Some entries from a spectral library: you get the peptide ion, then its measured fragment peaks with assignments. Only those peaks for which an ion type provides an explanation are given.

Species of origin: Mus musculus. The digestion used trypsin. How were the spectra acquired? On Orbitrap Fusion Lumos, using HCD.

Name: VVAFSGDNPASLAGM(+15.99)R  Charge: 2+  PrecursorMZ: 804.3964
    120.081;0.225 [imm(F)]
    171.149;0.552 [a2]
    175.119;0.116 [y1]
    199.144;0.650 [b2]
    270.181;0.326 [b3]
    306.145;0.070 [AFS internal]
    315.177;0.082 [y3-CH4SO]
    374.130;0.051 [SGDN internal]
    379.176;0.083 [y3]
    386.215;0.170 [y4-CH4SO]
    450.213;0.100 [y4]
    499.299;0.111 [y5-CH4SO]
    563.297;0.071 [y5]
    586.330;0.176 [y6-CH4SO]
    650.328;0.117 [y6]
    657.368;0.121 [y7-CH4SO]
    721.366;0.068 [y7]
    754.420;1.000 [y8-CH4SO]
    818.418;0.324 [y8]
    868.462;0.625 [y9-CH4SO]
    932.460;0.095 [y9]
    983.489;0.163 [y10-CH4SO]
    1040.511;0.533 [y11-CH4SO]
    1104.509;0.081 [y11]
    1127.542;0.887 [y12-CH4SO]
    1191.541;0.117 [y12]
    1274.610;0.363 [y13-CH4SO]
    1345.647;0.500 [y14-CH4SO]
Confidence in the match: 0.99

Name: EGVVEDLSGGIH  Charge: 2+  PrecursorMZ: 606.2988
    156.077;1.000 [y1]
    159.076;0.053 [a2]
    169.061;0.276 [b2-H2O]
    187.071;0.528 [b2]
    201.123;0.143 [LS internal]
    229.118;0.122 [VE internal]
    245.077;0.056 [ED internal]
    258.145;0.062 [a3]
    268.129;0.112 [b3-H2O]
    269.161;0.156 [y2]
    286.140;0.268 [b3]
    315.166;0.066 [LSGG internal]
    326.182;0.131 [y3]
    344.145;0.146 [VED internal]
    367.198;0.044 [b4-H2O]
    383.204;0.246 [y4]
    452.225;0.056 [y5-H2O]
    470.236;0.308 [y5]
    583.320;0.206 [y6]
    698.347;0.279 [y7]
    809.378;0.177 [y8-H2O]
    827.389;0.302 [y8]
    926.457;0.192 [y9]
Confidence in the match: 0.99

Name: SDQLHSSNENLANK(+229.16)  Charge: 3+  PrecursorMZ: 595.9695
    175.071;0.042 [a2]
    203.066;0.074 [b2]
    225.098;0.040 [HS internal]
    230.170;0.280 [cleaved tag]
    244.093;0.054 [DQ internal]
    331.125;0.091 [b3]
    376.276;0.308 [y1]
    444.209;0.040 [b4]
    473.292;0.147 [y2-NH3]
    490.319;1.000 [y2]
    544.329;0.062 [y3-NH3]
    553.273;0.096 [a5]
    561.356;0.909 [y3]
    581.268;0.160 [b5]
    650.289;0.052 [b6-H2O]
    668.300;0.128 [b6]
    674.440;0.115 [y4]
    737.321;0.074 [b7-H2O]
    755.332;0.049 [b7]
    851.364;0.066 [b8-H2O]
    869.374;0.145 [b8]
    970.422;0.037 [a9]
    980.406;0.034 [b9-H2O]
    998.417;0.286 [b9]
    1084.465;0.043 [a10]
    1094.449;0.051 [b10-H2O]
    1095.434;0.083 [b10-NH3]
    1112.460;0.315 [b10]
Confidence in the match: 0.99

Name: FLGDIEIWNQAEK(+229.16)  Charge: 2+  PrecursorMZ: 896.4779
    120.081;0.301 [imm(F)]
    159.092;0.092 [imm(W)]
    215.139;0.056 [IE-CO internal]
    230.170;0.342 [cleaved tag]
    233.165;0.471 [a2]
    243.134;0.192 [IE internal]
    261.160;0.277 [b2]
    286.140;0.347 [LGD internal]
    318.182;0.075 [b3]
    358.161;0.055 [DIE internal]
    376.276;0.500 [y1]
    415.183;0.147 [GDIE internal]
    433.209;0.328 [b4]
    505.319;0.383 [y2]
    576.356;0.577 [y3]
    675.336;0.083 [b6]
    686.404;0.092 [y4-H2O]
    687.388;0.174 [y4-NH3]
    704.415;0.380 [y4]
    801.431;0.136 [y5-NH3]
    818.458;0.689 [y5]
    987.510;0.156 [y6-NH3]
    1004.536;1.000 [y6]
    1117.621;0.320 [y7]
    1246.663;0.246 [y8]
Confidence in the match: 0.99

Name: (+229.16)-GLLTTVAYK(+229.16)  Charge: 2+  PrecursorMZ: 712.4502
    230.170;1.000 [cleaved tag]
    259.197;0.097 [a1]
    287.192;0.531 [b1]
    372.281;0.556 [a2]
    376.276;0.629 [y1]
    400.276;0.931 [b2]
    485.365;0.235 [a3]
    513.360;0.796 [b3]
    539.339;0.758 [y2]
    586.413;0.085 [a4]
    596.397;0.112 [b4-H2O]
    610.376;0.980 [y3]
    614.407;0.632 [b4]
    687.460;0.175 [a5]
    697.445;0.355 [b5-H2O]
    703.445;0.189 [parent-H2O++]
    709.445;0.491 [y4]
    715.455;0.888 [b5]
    786.529;0.228 [a6]
    796.513;0.301 [b6-H2O]
    810.492;0.536 [y5]
    814.523;0.762 [b6]
    885.560;0.949 [b7]
    911.540;0.728 [y6]
    1020.628;0.100 [a8]
    1024.624;0.423 [y7]
    1048.624;0.299 [b8]
    1137.709;0.106 [y8]
Confidence in the match: 0.99